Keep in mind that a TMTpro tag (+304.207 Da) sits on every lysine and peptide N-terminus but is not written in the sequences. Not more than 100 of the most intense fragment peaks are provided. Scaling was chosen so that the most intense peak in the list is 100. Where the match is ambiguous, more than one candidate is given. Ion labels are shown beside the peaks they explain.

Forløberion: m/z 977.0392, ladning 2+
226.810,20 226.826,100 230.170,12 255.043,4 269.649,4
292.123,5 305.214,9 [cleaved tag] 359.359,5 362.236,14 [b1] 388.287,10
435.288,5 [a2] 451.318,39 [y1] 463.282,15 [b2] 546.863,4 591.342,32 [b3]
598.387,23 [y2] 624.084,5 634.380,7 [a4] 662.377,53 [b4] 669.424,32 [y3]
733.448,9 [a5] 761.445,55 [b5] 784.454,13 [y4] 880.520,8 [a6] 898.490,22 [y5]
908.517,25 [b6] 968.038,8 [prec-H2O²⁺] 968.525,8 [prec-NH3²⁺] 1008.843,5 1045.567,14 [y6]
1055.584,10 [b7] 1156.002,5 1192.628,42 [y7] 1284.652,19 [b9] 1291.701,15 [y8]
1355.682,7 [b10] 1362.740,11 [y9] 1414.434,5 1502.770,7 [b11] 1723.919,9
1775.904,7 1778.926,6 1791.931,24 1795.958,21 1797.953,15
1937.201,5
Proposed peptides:
1. GTQAVFFNDAFK, probability 99%
Elemental formula: C79[13C]14H139N17[15N]4O24; Calculated monoisotopic mass: 1952.0653 Da; Error: -0.7 ppm; Bond coverage: 11 of 11; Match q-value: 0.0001; Source protein: uroporphyrinogen decarboxylase (hemE, Q6MHT6); Protein positions: 234-245; Protein's organism: Bdellovibrio bacteriovorus; Observed mass: 1952.064 Da; Order not fixed by the main ion series: none

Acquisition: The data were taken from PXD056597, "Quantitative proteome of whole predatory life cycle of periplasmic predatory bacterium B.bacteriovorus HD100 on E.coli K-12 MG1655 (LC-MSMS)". organism=Bdellovibrio bacteriovorus HD100. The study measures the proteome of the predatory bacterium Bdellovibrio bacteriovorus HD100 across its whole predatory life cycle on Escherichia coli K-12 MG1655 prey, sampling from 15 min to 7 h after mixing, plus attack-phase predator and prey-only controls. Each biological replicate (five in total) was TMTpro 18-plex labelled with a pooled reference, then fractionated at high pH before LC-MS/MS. Sample details: strain: HD100 and K-12 MG1655; material: cell pellet; genotype: wild type; medium: Ca/HEPES buffer. Proteolytic enzyme: trypsin. The spectra were recorded on Orbitrap Fusion Lumos.